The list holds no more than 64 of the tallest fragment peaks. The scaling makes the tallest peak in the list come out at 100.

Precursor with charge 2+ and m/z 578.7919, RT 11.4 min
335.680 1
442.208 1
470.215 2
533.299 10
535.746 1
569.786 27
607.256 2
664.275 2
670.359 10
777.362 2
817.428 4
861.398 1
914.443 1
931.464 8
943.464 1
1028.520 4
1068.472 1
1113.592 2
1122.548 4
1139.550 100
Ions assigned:
| m/z | ion |
|---|---|
| 533.299 | y5 |
| 670.359 | y6 +H |
| 335.680 | y6++ |
| 817.428 | y7 +F |
| 931.464 | y8 +N |
| 1028.520 | y9 +P |
| 914.443 | y8-NH3 |
| 607.256 | b5-NH3 |
| 664.275 | b6-NH3 |
| 777.362 | b7-NH3 |
| 569.786 | p-H2O++ |
Proposed sequence: QPNFHGITSR (confidence 99%)
Modified residues: none
Elemental formula: C50H77N17O15
Mass error: -8.0 ppm
Matched intensity: 39%
Backbone bonds with an ion: 5 of 9
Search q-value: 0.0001
From protein: Uncharacterized protein (PDIGIT_LOCUS4194, A0A9W4UAH7)
Protein positions: 138-147
Measured neutral mass: 1155.569 Da
Termini: one end was not made by the enzyme
Residues the ladder does not order: G6-R10

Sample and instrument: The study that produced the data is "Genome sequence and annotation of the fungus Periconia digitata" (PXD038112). Biological source: Periconia digitata. Experimental condition: strain: Y3 (CNCM I-4278); material: mycelium. The protease here was trypsin. Mass spectrometer used: timsTOF Pro.